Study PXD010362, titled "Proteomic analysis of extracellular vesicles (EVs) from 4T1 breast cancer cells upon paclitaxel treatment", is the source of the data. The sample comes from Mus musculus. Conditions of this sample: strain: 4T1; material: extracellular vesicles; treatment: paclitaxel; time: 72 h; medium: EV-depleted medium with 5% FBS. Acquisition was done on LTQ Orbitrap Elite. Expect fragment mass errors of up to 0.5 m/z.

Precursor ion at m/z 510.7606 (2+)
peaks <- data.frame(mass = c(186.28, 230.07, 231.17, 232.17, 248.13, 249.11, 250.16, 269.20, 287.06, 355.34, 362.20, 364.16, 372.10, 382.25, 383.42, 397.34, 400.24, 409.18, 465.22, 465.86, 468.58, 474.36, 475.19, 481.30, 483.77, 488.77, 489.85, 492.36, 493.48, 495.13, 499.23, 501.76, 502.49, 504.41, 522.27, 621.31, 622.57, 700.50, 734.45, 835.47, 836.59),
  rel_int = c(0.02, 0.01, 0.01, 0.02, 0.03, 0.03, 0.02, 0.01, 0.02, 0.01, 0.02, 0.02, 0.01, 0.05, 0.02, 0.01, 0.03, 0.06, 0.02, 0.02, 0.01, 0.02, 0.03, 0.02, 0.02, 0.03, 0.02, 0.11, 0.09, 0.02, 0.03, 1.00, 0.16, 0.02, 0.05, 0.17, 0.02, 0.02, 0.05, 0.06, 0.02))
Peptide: ANTIVC[+57.0215]NTK (prob. 0.99)
PTMs: carbamidomethylation on C6
Formula: C41H73N13O15S
Error: -0.3 ppm
Intensity explained: 75%
Protein match: Galectin-1 (Lgals1, P16045)
Protein's organism: Mus musculus
Precursor neutral mass: 1019.507 Da
Residues whose order the peaks leave open: T8-K9
Labelled peaks:
mz,ion
248.13,y2
287.06,b3
362.20,y3
382.25,b4-H2O
383.42,b4-H2O isotope
400.24,b4
409.18,y7-H2O++
475.19,y8++
481.30,b5-H2O
499.23,b5
501.76,parent-H2O++
502.49,parent-NH3++
522.27,y4
621.31,y5
734.45,y6
835.47,y7
836.59,y7 isotope